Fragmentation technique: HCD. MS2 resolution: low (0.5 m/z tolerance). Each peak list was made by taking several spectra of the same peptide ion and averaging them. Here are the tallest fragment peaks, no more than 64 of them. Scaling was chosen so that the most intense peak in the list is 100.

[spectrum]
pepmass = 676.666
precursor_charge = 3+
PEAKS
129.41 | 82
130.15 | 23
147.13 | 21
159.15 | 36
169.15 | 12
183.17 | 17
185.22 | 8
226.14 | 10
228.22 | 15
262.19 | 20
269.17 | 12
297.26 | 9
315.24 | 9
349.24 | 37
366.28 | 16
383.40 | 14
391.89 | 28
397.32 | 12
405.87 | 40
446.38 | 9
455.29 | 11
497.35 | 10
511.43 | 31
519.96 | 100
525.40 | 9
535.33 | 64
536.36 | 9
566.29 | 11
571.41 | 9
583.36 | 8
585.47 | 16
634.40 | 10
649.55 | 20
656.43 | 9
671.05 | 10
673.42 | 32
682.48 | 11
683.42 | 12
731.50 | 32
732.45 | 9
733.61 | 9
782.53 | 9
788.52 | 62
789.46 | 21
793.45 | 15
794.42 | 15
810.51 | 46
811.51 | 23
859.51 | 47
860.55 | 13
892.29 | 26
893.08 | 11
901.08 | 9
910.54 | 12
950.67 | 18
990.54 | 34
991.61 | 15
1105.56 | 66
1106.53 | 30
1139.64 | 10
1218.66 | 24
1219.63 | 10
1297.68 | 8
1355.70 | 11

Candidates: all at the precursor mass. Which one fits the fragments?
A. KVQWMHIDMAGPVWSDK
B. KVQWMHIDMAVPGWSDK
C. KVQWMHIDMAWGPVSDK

Candidate A. Tally of matched b and y ions: 23 for A, 18 for B and 17 for C.

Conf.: 0.99
Fragment annotation:
  130.15 y(1)-NH3
  147.13 y(1)
  159.15 immonium W
  228.22 b(2)
  262.19 y(2)
  349.24 y(3)
  366.28 y(6)++
  405.87 b(6)++
  519.96 b(8)++
  525.40 b(4)-NH3
  535.33 y(4)
  536.36 y(4) M+1
  585.47 b(9)++
  634.40 y(5)
  649.55 b(11)++
  656.43 b(5)-NH3
  671.05 precursor-H2O+++
  673.42 b(5)
  731.50 y(6)
  732.45 y(6) M+1
  788.52 y(7)
  789.46 y(7) M+1
  793.45 b(6)-NH3
  810.51 b(6)
  811.51 b(6) M+1
  859.51 y(8)
  860.55 y(8) M+1
  901.08 y(15)++
  950.67 y(16)++
  990.54 y(9)
  991.61 y(9) M+1
  1105.56 y(10)
  1106.53 y(10) M+1
  1218.66 y(11)
  1219.63 y(11) M+1
  1297.68 b(11)
  1355.70 y(12)